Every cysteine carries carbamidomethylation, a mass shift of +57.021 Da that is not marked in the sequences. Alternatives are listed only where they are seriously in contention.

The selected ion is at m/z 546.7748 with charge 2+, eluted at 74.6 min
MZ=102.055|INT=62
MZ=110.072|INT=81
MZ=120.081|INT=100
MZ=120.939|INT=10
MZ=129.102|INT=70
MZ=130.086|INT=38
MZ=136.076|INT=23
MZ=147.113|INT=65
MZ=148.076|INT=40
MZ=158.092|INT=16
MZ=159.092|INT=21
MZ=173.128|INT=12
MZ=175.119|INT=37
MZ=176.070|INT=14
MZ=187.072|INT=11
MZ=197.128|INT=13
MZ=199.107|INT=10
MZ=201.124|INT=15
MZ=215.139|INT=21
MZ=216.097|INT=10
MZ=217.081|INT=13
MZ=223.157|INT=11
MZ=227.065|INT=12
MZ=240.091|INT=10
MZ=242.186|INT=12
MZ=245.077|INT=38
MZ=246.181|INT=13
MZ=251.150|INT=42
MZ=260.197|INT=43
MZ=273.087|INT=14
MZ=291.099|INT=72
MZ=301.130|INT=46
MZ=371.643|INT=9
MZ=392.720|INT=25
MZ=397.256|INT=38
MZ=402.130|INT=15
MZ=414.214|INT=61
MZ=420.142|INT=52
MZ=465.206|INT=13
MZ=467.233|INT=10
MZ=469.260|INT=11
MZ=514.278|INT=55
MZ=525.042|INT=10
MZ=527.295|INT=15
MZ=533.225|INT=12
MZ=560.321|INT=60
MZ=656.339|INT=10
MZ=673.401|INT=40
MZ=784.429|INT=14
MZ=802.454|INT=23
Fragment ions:
ion	m/z
imm E	102.055
imm H	110.072
imm F	120.081
y1-H2O	129.102
y1-NH3	130.086
imm Y	136.076
y1	147.113
a1	148.076
b1	176.070
internal-DE-CO	217.081
internal-HL-CO	223.157
internal-DE-H2O	227.065
y2-H2O	242.186
internal-DE	245.077
internal-HL	251.150
y2	260.197
b2-H2O	273.087
b2	291.099
internal-YH	301.130
y6-H2O^2+	392.720
y3	397.256
b3-H2O	402.130
internal-LYH	414.214
b3	420.142
internal-LYHL	527.295
b4	533.225
y4	560.321
y5	673.401
y6-H2O	784.429
y6	802.454
Sequences that fit:
1) [+27.9949]-FDELYHLK (0.90)
Monoisotopic mass: 1091.5288 Da | Error: +5.7 ppm | Intensity explained: 78% | Bonds covered: 7 of 7 | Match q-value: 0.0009 | Taxon: Homo sapiens | Measured neutral mass: 1091.535 Da | Order not fixed by the main ion series: none

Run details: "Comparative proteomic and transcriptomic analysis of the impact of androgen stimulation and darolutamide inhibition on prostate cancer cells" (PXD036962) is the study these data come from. Sample source (organism): Homo sapiens. Experimental condition: strain: VCaP; material: prostate cancer cell line. Protein digestion was performed with trypsin. The instrument in this experiment was Q Exactive Plus; ions were fragmented by HCD.